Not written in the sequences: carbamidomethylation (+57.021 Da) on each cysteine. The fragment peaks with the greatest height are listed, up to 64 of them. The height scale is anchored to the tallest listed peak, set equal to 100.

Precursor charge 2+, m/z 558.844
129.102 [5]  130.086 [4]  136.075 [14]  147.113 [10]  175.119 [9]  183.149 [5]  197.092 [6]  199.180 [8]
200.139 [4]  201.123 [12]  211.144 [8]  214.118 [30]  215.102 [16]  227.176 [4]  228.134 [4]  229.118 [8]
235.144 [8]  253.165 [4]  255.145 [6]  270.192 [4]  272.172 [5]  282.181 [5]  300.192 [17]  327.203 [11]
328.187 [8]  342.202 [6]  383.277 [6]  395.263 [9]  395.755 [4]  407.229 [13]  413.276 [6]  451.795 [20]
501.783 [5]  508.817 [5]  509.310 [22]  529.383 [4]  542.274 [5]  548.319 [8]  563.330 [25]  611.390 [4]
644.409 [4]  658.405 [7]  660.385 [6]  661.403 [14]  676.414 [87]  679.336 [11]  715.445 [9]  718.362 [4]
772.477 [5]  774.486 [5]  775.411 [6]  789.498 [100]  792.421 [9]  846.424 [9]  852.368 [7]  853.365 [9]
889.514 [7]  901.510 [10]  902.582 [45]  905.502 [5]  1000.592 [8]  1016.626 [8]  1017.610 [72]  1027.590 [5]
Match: VN[+0.9840]LILRPYK, near certain, 99%
Modified residues: deamidation on N2
Chemical formula: C53H89N13O13
Theoretical neutral mass: 1115.6703 Da
Intensity explained: 65%
From protein: Uncharacterized protein (Fjoh_2068, A5FI74)
Location: 64-72
Protein's organism: Flavobacterium johnsoniae
Measured neutral mass: 1115.673 Da
Residues the ladder does not order: P7-Y8
Fragment ions: 147.113 y1+, 407.229 y3+, 563.330 y4+, 676.414 y5+, 789.498 y6+, 902.582 y7+, 451.795 y7++, 1017.610 y8+, 509.310 y8++, 215.102 b2+, 328.187 b3+, 129.102 y1-H2O+, 130.086 y1-NH3+, 772.477 y6-NH3+, 1000.592 y8-NH3+, 197.092 b2-H2O+, 300.192 a3+, 199.180 internal LI-CO, 201.123 internal N[+0.9840]L-CO, 227.176 internal LI, 229.118 internal N[+0.9840]L, 270.192 internal LR, 342.202 internal N[+0.9840]LI, 383.277 internal ILR, 136.075 imm(Y)

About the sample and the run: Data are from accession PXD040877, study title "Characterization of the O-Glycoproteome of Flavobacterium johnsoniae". The specimen is from Flavobacterium johnsoniae UW101. Recorded for this sample: strain: UW101; extract: SDS-PAGE gel bands, trypsin digest. Enzymatic digestion was performed using trypsin. Acquired on Orbitrap Fusion Lumos.